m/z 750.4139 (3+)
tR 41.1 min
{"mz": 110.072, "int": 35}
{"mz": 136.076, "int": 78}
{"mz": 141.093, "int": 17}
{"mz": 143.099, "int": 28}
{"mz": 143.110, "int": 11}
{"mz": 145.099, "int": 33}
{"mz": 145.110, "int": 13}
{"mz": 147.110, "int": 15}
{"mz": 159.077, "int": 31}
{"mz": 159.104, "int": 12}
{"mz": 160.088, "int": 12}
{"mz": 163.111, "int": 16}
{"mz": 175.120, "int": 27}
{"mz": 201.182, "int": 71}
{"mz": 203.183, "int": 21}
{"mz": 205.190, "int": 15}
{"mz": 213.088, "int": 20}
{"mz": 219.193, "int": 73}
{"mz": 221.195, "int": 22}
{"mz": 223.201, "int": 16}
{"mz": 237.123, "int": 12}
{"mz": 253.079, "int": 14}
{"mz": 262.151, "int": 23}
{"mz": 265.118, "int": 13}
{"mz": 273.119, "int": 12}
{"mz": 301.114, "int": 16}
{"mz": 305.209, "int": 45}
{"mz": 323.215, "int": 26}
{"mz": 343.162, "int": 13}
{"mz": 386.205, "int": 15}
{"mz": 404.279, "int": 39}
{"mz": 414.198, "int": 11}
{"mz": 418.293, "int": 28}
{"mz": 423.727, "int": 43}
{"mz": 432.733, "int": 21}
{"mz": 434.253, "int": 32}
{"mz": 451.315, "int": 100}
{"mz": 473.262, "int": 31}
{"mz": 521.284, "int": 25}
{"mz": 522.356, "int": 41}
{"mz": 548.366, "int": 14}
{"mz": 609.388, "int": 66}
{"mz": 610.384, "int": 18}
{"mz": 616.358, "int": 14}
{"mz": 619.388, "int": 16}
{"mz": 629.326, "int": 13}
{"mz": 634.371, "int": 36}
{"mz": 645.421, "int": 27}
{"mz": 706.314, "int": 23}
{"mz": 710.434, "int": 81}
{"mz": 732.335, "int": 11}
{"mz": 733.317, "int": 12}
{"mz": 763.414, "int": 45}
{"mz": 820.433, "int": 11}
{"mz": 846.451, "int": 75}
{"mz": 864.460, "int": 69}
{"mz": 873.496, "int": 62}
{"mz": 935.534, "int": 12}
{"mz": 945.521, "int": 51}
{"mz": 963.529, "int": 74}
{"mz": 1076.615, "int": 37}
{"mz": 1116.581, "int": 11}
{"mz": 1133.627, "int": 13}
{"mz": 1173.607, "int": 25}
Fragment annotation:
m/z 451.32: y1 +K[iTRAQ8plex]
m/z 522.36: y2 +A
m/z 609.39: y3 +S
m/z 710.43: y4 +T
m/z 873.50: y5 +Y
m/z 1116.58: y8 +GN[Deamidated]A
m/z 1173.61: y9 +G
m/z 434.25: b1 +[iTRAQ8plex]-E
m/z 521.28: b2 +S
m/z 634.37: b3 +I
m/z 763.41: b4 +E
m/z 864.46: b5 +T
m/z 963.53: b6 +V
m/z 1076.62: b7 +I
m/z 1133.63: b8 +G
m/z 616.36: b3-18
m/z 846.45: b5-18
m/z 945.52: b6-18
m/z 935.53: a6
m/z 159.08: int. SA
m/z 237.12: int. YT-28
m/z 265.12: int. YT
m/z 301.11: int. GGN[Deamidated]A
m/z 343.16: int. IGGN[Deamidated]
m/z 136.08: Imm-Y
Likeliest peptide: [iTRAQ8plex]-ESIETVIGGN[Deamidated]AYTSAK[iTRAQ8plex]
Assignment confidence: low, 50%
Other contenders: [iTRAQ8plex]-ESIETVIGGNAYTSAK[iTRAQ8plex] isolated at M+1 [low, 45%]
Species: Penaeus vannamei

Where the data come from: The sample was prepared from Penaeus vannamei. The proteins had been digested by trypsin. Spectrometer: Q Exactive HF.